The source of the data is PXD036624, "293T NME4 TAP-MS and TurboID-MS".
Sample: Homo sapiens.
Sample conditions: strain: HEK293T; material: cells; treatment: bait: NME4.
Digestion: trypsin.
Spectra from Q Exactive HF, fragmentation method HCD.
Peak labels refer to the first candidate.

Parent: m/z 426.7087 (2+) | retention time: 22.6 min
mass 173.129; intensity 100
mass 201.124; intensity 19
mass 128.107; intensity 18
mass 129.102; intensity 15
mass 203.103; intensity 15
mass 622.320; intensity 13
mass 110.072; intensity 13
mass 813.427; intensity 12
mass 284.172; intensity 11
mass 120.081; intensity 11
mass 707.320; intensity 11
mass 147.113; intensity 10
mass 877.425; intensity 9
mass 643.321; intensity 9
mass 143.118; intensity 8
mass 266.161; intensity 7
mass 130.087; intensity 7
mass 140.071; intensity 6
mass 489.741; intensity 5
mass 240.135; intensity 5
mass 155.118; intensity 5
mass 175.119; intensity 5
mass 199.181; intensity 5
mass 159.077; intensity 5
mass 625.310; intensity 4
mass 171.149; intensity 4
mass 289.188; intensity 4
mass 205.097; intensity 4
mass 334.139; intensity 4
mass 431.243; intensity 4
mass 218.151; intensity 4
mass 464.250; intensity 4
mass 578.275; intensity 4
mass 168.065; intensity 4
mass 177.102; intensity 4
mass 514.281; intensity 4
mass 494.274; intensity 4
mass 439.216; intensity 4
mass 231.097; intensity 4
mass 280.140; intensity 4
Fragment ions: 147.113: y1 +K; 218.151: y2 +A; 289.188: y3 +A; 622.320: y6 +GFE; 231.097: b2 +TE; 129.102: y1-H2O; 130.087: y1-NH3; 201.124: y2-NH3; 203.103: a2; 334.139: int EGF; 120.081: immonium F
Candidates:
  TEGFEAAK - near certain, 98%
Calculated mass: 851.4025 Da
Mass error: +0.4 ppm
Cleavages seen: 4 of 7
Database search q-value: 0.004
Source protein: T-complex protein 1 subunit zeta (CCT6A, P40227)
Residues: 120-127
Taxon: Homo sapiens
Neutral mass: 851.403 Da
Cleavage: one end was not made by the enzyme